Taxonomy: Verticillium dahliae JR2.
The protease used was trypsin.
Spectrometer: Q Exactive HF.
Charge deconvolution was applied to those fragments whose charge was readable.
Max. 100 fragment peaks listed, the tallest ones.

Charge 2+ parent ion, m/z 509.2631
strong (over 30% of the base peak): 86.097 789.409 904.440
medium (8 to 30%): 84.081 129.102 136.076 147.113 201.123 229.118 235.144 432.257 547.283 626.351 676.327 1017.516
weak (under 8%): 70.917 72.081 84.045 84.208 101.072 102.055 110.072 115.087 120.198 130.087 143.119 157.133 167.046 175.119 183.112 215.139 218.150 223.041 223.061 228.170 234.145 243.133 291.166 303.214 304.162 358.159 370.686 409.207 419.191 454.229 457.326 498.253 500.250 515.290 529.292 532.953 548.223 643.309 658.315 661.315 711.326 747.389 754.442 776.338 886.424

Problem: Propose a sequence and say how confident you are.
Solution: IDIEDERK (prob. 0.99)

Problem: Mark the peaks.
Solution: 84.045 = imm(E-H2O); 84.081 = imm(K-NH3); 86.097 = imm(L/I); 102.055 = imm(E); 129.102 = y1-H2O+; 130.087 = y1-NH3+; 147.113 = y1+; 201.123 = a2+; 215.139 = internal IE-CO; 229.118 = b2+; 243.133 = internal IE; 303.214 = y2+; 358.159 = internal DIE; 432.257 = y3+; 547.283 = y4+; 658.315 = y5-H2O+; 676.327 = y5+; 789.409 = y6+; 886.424 = y7-H2O+; 904.440 = y7+; 1017.516 = precursor+